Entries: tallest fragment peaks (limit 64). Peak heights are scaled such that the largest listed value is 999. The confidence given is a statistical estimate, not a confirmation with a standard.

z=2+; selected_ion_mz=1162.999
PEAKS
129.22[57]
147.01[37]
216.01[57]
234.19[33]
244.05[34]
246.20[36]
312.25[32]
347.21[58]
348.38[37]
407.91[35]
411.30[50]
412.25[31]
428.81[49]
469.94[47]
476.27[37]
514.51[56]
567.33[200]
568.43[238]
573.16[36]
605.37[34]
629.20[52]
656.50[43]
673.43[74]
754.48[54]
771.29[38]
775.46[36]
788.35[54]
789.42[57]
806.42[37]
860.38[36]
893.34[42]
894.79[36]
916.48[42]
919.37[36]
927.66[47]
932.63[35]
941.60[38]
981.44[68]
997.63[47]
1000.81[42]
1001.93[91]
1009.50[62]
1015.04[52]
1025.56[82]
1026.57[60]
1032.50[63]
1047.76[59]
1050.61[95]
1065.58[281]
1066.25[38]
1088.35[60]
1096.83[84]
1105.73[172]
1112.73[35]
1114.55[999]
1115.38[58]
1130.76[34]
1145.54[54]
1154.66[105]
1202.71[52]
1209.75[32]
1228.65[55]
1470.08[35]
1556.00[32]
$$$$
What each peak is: {"y1-H2O": 129.22, "y1": 147.01, "y2": 234.19, "y3": 347.21, "b4-H2O": 411.30, "y4": 476.27, "y6-H3PO4": 673.43, "y6": 771.29, "y7-H3PO4": 788.35, "a8": 860.38, "y8-H2O": 981.44, "b9": 1025.56, "b9 isotope": 1026.57, "y11-H3PO4": 1202.71}
ID: KANDESNEHSDVIDS(ph)QELSK - 0.80; else KANDESNEHS(ph)DVIDSQELSK - 0.15
The doubt is over which residue is modified.
Protein's organism: Homo sapiens
Neutral mass: 2323.983 Da

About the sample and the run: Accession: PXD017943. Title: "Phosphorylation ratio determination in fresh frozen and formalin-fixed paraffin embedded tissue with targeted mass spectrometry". Derived from Homo sapiens. Experimental condition: material: fresh frozen brain tissue; clinical group: glioblastoma multiforme. Mass spectrometer: Orbitrap Fusion Lumos. Fragment masses are of low resolution, good to about 0.5 m/z.